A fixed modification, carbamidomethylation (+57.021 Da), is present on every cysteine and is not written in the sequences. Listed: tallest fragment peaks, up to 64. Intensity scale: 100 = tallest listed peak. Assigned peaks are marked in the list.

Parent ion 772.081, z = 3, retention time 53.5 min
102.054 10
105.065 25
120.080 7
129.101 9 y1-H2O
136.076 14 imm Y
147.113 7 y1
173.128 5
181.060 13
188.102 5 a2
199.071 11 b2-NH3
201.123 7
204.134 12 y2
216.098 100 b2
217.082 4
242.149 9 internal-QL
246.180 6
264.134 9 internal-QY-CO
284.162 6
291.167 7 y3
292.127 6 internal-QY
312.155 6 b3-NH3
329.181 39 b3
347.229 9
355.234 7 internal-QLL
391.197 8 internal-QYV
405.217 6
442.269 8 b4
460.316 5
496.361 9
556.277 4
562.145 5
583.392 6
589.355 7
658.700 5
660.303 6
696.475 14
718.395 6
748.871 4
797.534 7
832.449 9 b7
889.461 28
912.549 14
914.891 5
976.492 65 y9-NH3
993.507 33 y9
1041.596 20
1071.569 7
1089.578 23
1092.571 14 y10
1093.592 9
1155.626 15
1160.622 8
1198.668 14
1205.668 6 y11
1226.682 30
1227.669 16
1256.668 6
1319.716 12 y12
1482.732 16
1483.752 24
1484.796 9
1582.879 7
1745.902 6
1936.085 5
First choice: SQLLQYVYNLVPRGQYTSGK (prob. 99%)
Calculated monoisotopic mass: 2313.2117 Da | Intensity explained: 47% | Backbone bonds with an ion: 11 of 19 | Order taken from the database: S1-Q2, Q5-V7, P12-T17

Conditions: The biological material was derived from Homo sapiens. Digestion was done with trypsin. Fragmentation used: HCD.